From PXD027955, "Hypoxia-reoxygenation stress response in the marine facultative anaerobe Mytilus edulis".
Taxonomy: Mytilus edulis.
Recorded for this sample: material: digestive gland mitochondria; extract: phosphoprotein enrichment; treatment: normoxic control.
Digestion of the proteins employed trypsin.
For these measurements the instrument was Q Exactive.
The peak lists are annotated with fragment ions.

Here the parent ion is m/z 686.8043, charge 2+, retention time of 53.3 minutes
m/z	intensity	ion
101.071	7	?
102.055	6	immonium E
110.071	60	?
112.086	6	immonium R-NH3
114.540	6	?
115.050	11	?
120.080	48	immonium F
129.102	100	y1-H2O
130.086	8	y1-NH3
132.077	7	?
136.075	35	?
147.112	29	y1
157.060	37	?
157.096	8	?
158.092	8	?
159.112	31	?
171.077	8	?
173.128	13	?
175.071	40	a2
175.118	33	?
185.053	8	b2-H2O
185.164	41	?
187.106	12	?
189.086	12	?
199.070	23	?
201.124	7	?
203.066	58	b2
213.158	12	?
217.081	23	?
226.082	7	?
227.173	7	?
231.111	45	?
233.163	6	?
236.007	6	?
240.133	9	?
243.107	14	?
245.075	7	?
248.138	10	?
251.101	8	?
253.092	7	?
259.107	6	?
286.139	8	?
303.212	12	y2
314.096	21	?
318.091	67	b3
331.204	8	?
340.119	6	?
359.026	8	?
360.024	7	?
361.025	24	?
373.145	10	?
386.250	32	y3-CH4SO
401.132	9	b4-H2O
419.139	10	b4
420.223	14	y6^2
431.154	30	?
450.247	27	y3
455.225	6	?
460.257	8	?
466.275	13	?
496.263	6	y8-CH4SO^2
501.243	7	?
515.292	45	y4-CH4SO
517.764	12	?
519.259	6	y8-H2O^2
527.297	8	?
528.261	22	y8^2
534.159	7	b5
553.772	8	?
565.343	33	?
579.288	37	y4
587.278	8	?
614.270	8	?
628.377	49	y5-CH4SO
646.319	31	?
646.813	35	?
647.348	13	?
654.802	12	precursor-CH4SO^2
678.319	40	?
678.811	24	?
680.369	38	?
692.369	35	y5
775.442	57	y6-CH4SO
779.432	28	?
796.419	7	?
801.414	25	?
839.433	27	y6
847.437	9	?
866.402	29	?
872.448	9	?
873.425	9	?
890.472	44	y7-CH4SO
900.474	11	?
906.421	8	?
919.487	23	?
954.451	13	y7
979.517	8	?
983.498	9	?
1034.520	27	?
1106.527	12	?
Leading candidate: SDDTDFIEM(ox)RK (99%)
Modified residues: oxidation on M9
Molecular formula: C56H89N15O23S
Monoisotopic mass: 1371.5976 Da
Precursor mass error: -2.6 ppm
Cleavages seen: 9 of 10
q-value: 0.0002
Taxon: Mytilus edulis